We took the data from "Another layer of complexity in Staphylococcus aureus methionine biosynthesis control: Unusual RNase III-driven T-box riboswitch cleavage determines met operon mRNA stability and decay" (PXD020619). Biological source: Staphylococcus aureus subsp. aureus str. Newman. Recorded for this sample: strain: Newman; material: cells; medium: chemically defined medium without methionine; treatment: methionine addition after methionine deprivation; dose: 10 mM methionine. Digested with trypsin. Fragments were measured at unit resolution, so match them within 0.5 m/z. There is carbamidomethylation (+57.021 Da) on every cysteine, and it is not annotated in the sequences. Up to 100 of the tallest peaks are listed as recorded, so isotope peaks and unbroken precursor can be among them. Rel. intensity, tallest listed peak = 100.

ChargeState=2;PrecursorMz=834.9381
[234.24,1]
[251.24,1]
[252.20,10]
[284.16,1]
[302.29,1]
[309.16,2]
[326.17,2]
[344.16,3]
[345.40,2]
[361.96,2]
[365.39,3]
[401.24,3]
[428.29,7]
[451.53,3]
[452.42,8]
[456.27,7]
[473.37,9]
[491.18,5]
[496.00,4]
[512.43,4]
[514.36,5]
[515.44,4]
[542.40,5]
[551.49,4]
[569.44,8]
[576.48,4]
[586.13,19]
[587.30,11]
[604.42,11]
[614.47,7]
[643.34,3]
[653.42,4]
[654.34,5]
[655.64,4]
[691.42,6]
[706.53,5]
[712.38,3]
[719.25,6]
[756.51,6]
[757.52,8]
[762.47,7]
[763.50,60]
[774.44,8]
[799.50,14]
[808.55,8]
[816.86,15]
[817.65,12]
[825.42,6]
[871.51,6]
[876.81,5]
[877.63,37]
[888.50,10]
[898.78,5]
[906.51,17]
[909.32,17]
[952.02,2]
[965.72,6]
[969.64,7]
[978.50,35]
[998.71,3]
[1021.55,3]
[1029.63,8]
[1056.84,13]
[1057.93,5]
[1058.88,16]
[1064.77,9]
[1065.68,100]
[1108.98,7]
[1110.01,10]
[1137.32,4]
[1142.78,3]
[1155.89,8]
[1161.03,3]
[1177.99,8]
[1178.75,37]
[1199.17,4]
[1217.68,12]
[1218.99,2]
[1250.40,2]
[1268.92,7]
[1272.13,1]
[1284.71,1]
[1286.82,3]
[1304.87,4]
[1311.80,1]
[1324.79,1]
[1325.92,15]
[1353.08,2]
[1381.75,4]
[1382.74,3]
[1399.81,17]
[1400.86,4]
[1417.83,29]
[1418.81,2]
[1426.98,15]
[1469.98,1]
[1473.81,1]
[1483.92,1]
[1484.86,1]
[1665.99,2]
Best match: NGATFISTNPDVSIPK[Label:13C(6)15N(2)]
Confidence in the match: secure
PTMs: a heavy SILAC label on K16
Elemental formula: C67[13C]6H117N17[15N]2O25
Intensity explained: 54%
Bond coverage: 11 of 15
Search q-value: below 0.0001
Protein match: Acid sugar phosphatase (nagD, Q99VE8)
Location: 139-154
Species: Staphylococcus aureus
Peak assignments: 234.24 [y2-18]; 252.20 [y2]; 344.16 [b4]; 365.39 [y3]; 452.42 [y4]; 473.37 [b5-18]; 491.18 [b5]; 551.49 [y5]; 576.48 [a6]; 604.42 [b6]; 691.42 [b7]; 763.50 [y7]; 774.44 [b8-18]; 877.63 [y8]; 888.50 [b9-18]; 906.51 [b9]; 978.50 [y9]; 1065.68 [y10]; 1178.75 [y11]; 1217.68 [b12]; 1286.82 [b13-18]; 1325.92 [y12]; 1399.81 [b14-18]; 1417.83 [b14]; 1418.81 [b14 13C]; 1426.98 [y13]